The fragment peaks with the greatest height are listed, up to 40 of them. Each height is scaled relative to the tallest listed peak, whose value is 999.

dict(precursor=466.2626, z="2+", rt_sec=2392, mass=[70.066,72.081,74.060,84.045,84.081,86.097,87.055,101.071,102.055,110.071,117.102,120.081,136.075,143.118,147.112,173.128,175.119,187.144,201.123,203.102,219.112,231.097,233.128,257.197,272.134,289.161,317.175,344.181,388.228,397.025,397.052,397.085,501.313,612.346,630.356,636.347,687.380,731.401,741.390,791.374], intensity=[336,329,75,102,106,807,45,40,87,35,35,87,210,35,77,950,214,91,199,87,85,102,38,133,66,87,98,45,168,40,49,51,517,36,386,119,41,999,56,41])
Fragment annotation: y_1 +R at 175.12, y_2 +N at 289.16, y_3 +V at 388.23, y_4 +L at 501.31, y_5 +E at 630.36, y_6 +T at 731.40, b_2 +SL at 201.12, y_2-NH3 at 272.13, y_5-H2O at 612.35, a_2 at 173.13, int. TE-CO at 203.10, int. TE at 231.10, int. LTE at 344.18, imm(V) at 72.08, imm(T) at 74.06, imm(E-H2O) at 84.05, imm(L/I) at 86.10, imm(N) at 87.06, imm(E) at 102.06
Top hit: SLTELVNR
Estimated probability: 99%
Modified residues: none
Molecular formula: C39H70N12O14
Theoretical neutral mass: 930.5134 Da
Error: -3.0 ppm
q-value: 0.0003
Taxon: Schistosoma mansoni

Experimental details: The sample is from Schistosoma mansoni. Conditions of this sample: material: esophageal fragment of adult worm; time: adult, 45 days after mouse infection. enzyme=trypsin. MS instrument: Q Exactive HF.